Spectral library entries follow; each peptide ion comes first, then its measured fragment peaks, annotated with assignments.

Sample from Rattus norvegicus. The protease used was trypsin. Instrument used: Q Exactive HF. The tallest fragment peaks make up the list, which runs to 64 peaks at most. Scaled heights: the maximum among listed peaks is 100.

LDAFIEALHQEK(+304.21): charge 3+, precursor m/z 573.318
- [110.071,39] imm(H)
- [120.081,38] imm(F)
- [157.133,7]
- [175.119,6]
- [183.113,21]
- [191.118,15] internal AF-CO
- [201.123,36] a2
- [219.113,11] internal AF
- [229.118,82] b2
- [230.170,5]
- [233.165,10] internal FI-CO
- [243.134,11] internal IE
- [251.150,8] internal LH
- [254.150,5]
- [261.159,6] internal FI
- [266.125,9] internal HQ
- [300.155,29] b3
- [305.214,5] whole tag
- [314.171,14] internal IEA
- [322.187,6] internal ALH
- [334.140,12] internal DAF
- [390.202,6] internal FIE
- [401.218,10]
- [419.228,7]
- [420.202,8]
- [436.255,6]
- [451.230,5] internal EALH
- [451.320,29] y1
- [461.239,10] internal AFIE
- [525.299,9]
- [532.277,5]
- [536.319,5]
- [537.301,14]
- [562.352,5] y2-H2O
- [580.362,45] y2
- [596.372,5]
- [606.266,12]
- [624.367,20]
- [641.299,6]
- [689.357,6] b6
- [690.410,6] y3-H2O
- [691.397,14] y3-NH3
- [708.420,65] y3
- [735.309,11]
- [737.455,13]
- [756.327,11]
- [810.444,13]
- [845.480,100] y4
- [851.460,6]
- [869.409,14]
- [958.564,21] y5
- [982.496,8]
- [1002.521,8]
- [1029.601,19] y6
- [1115.603,9]
- [1140.629,16] y7-H2O
- [1157.571,5]
- [1158.643,24] y7
- [1271.727,22] y8
- [1333.711,6]
- [1418.797,9] y9
- [1448.740,7]
- [1489.831,10] y10
- [1604.861,7] y11
Match confidence: confident, 99%